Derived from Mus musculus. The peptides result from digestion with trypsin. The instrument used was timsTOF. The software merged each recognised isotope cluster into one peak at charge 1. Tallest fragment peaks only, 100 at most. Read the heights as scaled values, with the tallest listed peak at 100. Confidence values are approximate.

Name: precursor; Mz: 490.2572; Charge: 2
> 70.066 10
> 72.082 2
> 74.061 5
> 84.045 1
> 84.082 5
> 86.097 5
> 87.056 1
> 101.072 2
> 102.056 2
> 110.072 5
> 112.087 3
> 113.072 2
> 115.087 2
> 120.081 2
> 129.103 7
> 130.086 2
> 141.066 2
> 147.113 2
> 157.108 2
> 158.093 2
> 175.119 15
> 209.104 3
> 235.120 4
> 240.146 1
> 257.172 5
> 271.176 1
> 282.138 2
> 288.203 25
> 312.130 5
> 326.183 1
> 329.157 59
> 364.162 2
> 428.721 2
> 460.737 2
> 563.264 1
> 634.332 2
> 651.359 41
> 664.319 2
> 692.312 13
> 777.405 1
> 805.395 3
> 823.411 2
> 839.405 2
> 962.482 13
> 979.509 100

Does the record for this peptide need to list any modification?
The answer is no.

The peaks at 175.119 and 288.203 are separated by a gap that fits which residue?
They sit 113.084 apart, and that matches leucine or isoleucine (L/I) (residue mass 113.084).

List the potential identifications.
RGDPHELR
Match probability: 99%

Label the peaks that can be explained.
70.07 → imm P
84.05 → imm E-H2O
86.10 → imm L/I
102.06 → imm E
110.07 → imm H
112.09 → imm R-NH3
157.11 → y1-H2O
158.09 → y1-NH3
175.12 → y1
235.12 → int. PH
271.18 → y2-NH3
282.14 → b5^2+
288.20 → y2
312.13 → b3-NH3
326.18 → y5^2+
329.16 → b3
364.16 → int. PHE
563.26 → b5
634.33 → y5-NH3
651.36 → y5
664.32 → a6
692.31 → b6
777.41 → a7
805.40 → b7
823.41 → y7
979.51 → p

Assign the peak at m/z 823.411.
The peak at m/z 823.411 belongs to y7, i.e. the last 7 residues (GDPHELR), charge 1+.

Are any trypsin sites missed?
n = 1; after R1.

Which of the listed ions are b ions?
b3, b5, b6 and b7.

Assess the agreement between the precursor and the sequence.
Since the calculated m/z is 490.2570, the error works out to +0.3 ppm.